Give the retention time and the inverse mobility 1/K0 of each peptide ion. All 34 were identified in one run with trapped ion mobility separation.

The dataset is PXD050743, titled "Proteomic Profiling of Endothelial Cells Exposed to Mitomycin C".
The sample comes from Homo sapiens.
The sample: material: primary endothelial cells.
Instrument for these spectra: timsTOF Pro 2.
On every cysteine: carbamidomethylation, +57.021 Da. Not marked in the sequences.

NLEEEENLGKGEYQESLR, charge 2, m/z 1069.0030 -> 1/K0 1.201, RT 22.6 min
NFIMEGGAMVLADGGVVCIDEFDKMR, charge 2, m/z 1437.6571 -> 1/K0 1.515, RT 60.1 min
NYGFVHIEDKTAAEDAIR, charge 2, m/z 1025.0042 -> 1/K0 1.199, RT 28.3 min
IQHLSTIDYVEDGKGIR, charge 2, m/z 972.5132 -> 1/K0 1.205, RT 25.3 min
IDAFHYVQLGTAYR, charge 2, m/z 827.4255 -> 1/K0 1.098, RT 40.3 min
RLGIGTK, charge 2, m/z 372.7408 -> 1/K0 0.734, RT 8.8 min
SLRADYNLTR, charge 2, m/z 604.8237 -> 1/K0 0.943, RT 15.3 min
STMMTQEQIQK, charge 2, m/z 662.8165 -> 1/K0 0.962, RT 13.5 min
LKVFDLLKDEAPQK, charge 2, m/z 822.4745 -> 1/K0 1.124, RT 39.9 min
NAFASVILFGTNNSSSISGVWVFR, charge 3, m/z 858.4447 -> 1/K0 1.153, RT 62.3 min
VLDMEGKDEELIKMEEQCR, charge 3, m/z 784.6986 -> 1/K0 1.030, RT 31.8 min
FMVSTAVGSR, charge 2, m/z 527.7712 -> 1/K0 0.848, RT 22.1 min
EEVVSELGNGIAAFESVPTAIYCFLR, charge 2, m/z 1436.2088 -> 1/K0 1.439, RT 64.1 min
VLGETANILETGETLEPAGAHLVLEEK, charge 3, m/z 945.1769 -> 1/K0 1.080, RT 53.6 min
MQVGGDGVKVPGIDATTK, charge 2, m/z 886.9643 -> 1/K0 1.121, RT 29.2 min
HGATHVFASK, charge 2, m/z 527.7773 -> 1/K0 0.885, RT 6.6 min
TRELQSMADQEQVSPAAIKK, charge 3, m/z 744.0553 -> 1/K0 0.990, RT 19.4 min
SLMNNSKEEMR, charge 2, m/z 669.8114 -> 1/K0 1.013, RT 10.1 min
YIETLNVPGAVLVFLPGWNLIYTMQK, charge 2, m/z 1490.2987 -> 1/K0 1.477, RT 64.2 min
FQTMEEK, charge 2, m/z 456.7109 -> 1/K0 0.823, RT 9.9 min
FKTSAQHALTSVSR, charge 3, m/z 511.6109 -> 1/K0 0.808, RT 11.9 min
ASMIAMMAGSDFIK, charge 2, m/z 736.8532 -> 1/K0 1.072, RT 53.0 min
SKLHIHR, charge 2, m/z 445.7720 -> 1/K0 0.794, RT 5.5 min
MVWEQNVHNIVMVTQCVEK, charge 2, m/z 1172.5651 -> 1/K0 1.315, RT 47.0 min
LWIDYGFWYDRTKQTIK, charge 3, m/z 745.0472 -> 1/K0 0.889, RT 55.1 min
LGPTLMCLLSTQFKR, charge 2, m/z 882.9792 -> 1/K0 1.189, RT 56.0 min
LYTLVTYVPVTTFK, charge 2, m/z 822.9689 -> 1/K0 1.095, RT 55.6 min
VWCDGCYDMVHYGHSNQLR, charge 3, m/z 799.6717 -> 1/K0 0.987, RT 26.0 min
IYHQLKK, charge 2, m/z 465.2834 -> 1/K0 0.832, RT 6.0 min
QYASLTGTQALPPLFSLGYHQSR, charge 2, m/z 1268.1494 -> 1/K0 1.426, RT 54.9 min
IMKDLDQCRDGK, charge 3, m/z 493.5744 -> 1/K0 0.768, RT 8.5 min
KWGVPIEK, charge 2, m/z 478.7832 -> 1/K0 0.818, RT 19.5 min
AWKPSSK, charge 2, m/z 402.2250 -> 1/K0 0.732, RT 6.4 min
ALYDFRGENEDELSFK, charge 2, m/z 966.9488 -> 1/K0 1.157, RT 37.1 min